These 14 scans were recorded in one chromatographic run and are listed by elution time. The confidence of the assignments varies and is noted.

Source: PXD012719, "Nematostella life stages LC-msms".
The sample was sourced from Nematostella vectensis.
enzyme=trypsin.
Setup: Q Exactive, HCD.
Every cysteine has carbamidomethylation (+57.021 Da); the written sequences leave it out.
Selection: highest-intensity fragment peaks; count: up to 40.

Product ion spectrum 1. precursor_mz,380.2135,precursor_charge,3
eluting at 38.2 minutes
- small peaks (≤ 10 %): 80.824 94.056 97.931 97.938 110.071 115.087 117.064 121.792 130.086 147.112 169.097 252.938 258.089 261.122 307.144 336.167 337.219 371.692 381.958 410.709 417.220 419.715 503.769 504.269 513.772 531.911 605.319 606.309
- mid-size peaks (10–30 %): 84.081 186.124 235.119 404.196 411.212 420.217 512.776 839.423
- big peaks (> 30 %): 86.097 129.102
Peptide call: not identified

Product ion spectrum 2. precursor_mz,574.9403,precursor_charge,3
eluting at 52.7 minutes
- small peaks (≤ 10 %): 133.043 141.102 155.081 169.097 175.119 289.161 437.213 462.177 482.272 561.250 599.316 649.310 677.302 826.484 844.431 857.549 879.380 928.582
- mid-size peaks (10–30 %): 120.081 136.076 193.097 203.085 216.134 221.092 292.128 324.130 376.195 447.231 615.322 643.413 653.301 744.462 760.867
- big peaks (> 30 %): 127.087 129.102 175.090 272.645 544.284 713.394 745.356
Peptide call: AMSKP[+15.9949]GFCVNAPASGGR - probable, 95%
Elemental formula: C71H115N23O23S2; Calculated mass: 1721.7978 Da; Share of listed intensity explained: 49%; Bond coverage: 8 of 16; Taxon: Nematostella vectensis
Marked peaks:
Imm-F	120.081
Imm-C(cam)	133.043
internal AP-CO	141.102
internal AP	169.097
a(2)	175.090
y(1)	175.119
b(2)	203.085
internal SK	216.134
y(6)++	272.645
y(3)	289.161
y(4)	376.195
y(5)	447.231
y(6)	544.284
y(7)	615.322
y(13)++	653.301
y(15)++	760.867

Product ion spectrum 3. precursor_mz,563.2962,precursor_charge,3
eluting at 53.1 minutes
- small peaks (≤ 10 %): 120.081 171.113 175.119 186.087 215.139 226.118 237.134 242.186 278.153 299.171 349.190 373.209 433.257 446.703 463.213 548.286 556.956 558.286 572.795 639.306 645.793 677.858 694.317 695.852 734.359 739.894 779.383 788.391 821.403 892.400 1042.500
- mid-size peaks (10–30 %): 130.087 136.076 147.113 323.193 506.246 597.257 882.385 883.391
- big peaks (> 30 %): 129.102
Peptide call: none found

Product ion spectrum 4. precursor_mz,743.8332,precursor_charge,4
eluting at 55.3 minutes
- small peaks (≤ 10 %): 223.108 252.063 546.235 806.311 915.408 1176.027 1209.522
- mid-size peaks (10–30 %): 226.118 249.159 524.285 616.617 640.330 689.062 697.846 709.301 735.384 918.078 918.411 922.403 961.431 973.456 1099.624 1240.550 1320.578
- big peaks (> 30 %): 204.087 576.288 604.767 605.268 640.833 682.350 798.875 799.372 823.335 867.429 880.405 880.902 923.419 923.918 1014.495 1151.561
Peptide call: unassigned

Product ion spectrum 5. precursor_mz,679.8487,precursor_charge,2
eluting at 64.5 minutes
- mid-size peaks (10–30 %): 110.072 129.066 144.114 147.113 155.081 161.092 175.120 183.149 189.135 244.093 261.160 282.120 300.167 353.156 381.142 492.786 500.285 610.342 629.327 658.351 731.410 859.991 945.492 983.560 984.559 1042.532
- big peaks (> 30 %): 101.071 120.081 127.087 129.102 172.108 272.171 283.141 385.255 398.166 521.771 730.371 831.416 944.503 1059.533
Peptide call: DKTQEKEVEPR - unlikely, 35% or LDGEKSDQTLPR - unlikely, 5%
More than one peptide fits the precursor and some of the fragments.
Marked peaks under the best match:
Imm-Q	101.071
y(1)	175.120
y(2)	272.171
y(4)	500.285
y(5)	629.327
b(6)	730.371

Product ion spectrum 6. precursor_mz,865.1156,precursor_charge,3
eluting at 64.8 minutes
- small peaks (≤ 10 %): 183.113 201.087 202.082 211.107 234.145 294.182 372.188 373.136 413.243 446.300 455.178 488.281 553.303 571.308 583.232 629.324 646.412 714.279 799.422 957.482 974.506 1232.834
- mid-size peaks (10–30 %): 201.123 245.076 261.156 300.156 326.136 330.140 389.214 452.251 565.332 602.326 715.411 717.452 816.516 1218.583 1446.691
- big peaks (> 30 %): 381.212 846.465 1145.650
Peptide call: unknown

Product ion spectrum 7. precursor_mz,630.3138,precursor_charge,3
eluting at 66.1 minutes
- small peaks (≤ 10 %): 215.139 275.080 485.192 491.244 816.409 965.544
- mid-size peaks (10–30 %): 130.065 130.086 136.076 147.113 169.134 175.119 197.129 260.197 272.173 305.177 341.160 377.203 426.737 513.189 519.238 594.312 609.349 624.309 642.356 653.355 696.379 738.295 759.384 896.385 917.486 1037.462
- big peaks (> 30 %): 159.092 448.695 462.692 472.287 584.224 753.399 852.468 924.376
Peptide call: not identified

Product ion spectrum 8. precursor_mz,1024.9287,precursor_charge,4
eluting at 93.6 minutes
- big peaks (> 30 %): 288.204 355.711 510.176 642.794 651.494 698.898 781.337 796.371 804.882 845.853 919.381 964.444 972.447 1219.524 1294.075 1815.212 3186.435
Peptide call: unknown

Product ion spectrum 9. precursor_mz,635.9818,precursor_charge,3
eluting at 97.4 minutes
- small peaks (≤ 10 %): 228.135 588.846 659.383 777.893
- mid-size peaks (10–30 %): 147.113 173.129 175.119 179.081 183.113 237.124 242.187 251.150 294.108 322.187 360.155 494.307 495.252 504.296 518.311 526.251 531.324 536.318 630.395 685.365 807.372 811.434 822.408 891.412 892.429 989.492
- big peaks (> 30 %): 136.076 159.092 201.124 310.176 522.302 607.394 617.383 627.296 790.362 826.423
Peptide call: EVIKPFDWTYTTDYK - probable, 90%
Elemental formula: C91H128N18O27; Calculated mass: 1904.9196 Da; Share of listed intensity explained: 47%; Bond coverage: 6 of 14; Taxon: Nematostella vectensis
Marked peaks:
Imm-Y	136.076
y(1)	147.113
Imm-W	159.092
a(2)	201.124
internal IK	242.187
y(2)	310.176
internal PFD	360.155
y(4)	526.251
y(5)	627.296
y(6)	790.362
b(7)-H2O	811.434
y(7)	891.412

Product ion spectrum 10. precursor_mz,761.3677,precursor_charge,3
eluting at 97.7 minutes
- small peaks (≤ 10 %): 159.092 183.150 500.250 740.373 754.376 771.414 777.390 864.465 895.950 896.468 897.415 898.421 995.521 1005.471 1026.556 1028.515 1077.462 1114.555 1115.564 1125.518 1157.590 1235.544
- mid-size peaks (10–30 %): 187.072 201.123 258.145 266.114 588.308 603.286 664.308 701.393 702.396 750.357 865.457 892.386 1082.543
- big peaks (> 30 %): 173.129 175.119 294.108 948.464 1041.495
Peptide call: SLGEPSGRPLYPMFFGGGQER - probable, 90%
Elemental formula: C102H152N28O30S; Calculated mass: 2281.0950 Da; Share of listed intensity explained: 52%; Bond coverage: 8 of 20; Taxon: Nematostella vectensis
Marked peaks:
a(2)	173.129
y(1)	175.119
internal GE	187.072
b(2)	201.123
b(3)	258.145
y(6)	603.286
y(7)	750.357
y(8)	897.415
y(8) isotope	898.421
y(17)++	948.464
y(19)++	1041.495
y(10)	1125.518
b(11)	1157.590

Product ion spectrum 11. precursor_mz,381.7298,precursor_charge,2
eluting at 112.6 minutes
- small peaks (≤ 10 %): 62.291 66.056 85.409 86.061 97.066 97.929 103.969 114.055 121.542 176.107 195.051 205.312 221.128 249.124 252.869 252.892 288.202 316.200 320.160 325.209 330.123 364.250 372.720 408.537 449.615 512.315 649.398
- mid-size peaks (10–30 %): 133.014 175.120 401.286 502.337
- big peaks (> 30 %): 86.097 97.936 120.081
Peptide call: unassigned

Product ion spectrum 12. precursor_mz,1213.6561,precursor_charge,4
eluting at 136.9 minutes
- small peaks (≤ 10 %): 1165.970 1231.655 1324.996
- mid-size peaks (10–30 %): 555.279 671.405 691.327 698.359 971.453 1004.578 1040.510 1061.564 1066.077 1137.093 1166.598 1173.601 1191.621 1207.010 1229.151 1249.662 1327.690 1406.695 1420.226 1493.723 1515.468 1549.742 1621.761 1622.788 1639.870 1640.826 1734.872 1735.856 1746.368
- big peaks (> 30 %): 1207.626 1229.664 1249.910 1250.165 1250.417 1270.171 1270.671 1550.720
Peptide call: no peptide assigned

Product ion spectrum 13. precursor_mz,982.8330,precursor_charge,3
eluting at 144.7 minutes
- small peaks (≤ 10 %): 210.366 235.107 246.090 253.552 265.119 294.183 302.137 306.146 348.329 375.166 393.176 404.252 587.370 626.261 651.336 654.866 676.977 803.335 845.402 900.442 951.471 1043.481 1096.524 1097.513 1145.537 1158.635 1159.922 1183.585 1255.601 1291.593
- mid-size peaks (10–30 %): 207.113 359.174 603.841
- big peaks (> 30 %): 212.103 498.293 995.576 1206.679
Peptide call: not identified

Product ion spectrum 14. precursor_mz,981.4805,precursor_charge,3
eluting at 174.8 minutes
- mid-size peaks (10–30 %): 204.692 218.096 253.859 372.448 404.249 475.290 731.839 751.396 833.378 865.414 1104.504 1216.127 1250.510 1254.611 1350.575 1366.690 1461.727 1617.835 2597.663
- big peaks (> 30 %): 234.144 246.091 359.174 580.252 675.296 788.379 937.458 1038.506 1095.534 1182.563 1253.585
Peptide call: no peptide assigned